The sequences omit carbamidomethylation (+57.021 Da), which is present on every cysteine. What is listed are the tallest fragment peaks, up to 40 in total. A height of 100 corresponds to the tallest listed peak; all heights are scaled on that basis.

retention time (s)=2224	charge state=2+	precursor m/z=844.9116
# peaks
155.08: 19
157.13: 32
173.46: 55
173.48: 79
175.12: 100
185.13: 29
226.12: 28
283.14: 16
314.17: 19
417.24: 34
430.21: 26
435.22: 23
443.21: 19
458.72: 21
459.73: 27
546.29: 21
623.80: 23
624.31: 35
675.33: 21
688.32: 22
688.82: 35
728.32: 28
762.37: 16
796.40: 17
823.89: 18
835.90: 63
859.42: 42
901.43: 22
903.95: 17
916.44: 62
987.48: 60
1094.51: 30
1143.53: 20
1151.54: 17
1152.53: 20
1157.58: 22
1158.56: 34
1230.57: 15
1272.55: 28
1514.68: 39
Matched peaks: 157.13 (a2); 175.12 (y1); 185.13 (b2); 314.17 (b3); 417.24 (y3); 443.21 (b4); 459.73 (y7^2+); 546.29 (y4); 623.80 (y10^2+); 624.31 (b6-H2O); 675.33 (y5); 688.32 (y11^2+); 688.82 (y11^2+ isotope); 835.90 (prec-H2O^2+); 901.43 (y7-NH3); 1143.53 (b10); 1157.58 (y9-H2O); 1272.55 (b11); 1514.68 (b13)
Candidate sequences:
  ALEEAQESREELER | 0.99
Modifications: none
Elemental formula: C68H113N21O29
Theoretical neutral mass: 1687.8013 Da
Mass error: +4.3 ppm
Matched intensity: 49%
Bond coverage: 8 of 13
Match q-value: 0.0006
Organism: Labeo rohita
Measured neutral mass: 1687.809 Da

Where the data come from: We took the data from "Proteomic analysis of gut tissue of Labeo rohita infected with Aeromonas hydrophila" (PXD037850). The sample is from Labeo rohita. Sample details: material: intestine tissue; treatment: vehicle (PBS injection); time: 48 hours post infection. The digest was prepared with trypsin. Acquisition details: instrument Orbitrap Fusion, fragmentation HCD.